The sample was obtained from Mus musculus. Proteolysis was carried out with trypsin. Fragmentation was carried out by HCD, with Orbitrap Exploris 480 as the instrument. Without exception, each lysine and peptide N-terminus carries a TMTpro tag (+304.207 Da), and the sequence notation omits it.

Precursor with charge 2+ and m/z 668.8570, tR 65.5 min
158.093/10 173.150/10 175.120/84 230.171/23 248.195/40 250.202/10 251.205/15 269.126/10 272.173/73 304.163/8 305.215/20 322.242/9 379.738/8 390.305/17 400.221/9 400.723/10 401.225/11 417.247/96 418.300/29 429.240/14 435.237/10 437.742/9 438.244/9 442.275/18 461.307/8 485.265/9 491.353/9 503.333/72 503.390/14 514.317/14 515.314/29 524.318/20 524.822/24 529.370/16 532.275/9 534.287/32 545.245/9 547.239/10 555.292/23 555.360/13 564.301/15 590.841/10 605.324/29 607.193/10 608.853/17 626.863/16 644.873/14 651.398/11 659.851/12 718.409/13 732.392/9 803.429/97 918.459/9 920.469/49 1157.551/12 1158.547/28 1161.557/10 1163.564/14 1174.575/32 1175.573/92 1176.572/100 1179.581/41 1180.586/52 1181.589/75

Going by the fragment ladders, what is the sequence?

The precursor is at m/z 668.8570, its charge is 2+, and its neutral mass is 1335.699 Da.

y ions: C-terminus first, starting mass water plus a proton (19.018):
y1 175.120: +156.102 = R
y2 304.163: +129.043 = E
y3 417.247: +113.084 = L/I
y4 532.275: +115.028 = D
y6 732.392: +200.117 = a gap, perhaps L/I + S, or T + V
y7 803.429: +71.037 = A
y8 918.459: +115.030 = D
Gap from the last y ion to MH+: 418.25 = N with the terminal +304.21

b series read N-terminus first; origin at a proton (1.007):
b2 534.287: +533.280 = a gap, perhaps D + N, after taking off the terminal +304.21
b3 605.324: +71.037 = A
b4 718.409: +113.085 = L/I
b6 920.469: +202.060 = a gap, perhaps A + M, or C + V, or D + S
End of the b ladder to MH+ - H2O: 398.23 = an open gap

Between the cleavages of b 718.409 and y 532.275, by the precursor mass: 87.03 = S

Peptide matched to the spectrum: NDALSDLER, computed mass 1335.695 Da. The steps do not tell L from I, so the letters chosen there are not shown by the ladders.

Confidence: 0.99
Peak assignments: [(175.120, "y1"), (304.163, "y2"), (417.247, "y3"), (532.275, "y4"), (732.392, "y6"), (803.429, "y7"), (918.459, "y8"), (534.287, "b2"), (605.324, "b3"), (718.409, "b4"), (920.469, "b6"), (158.093, "y1-17"), (400.221, "y3-17"), (659.851, "precursor-18(2+)"), (305.215, "cleaved tag")]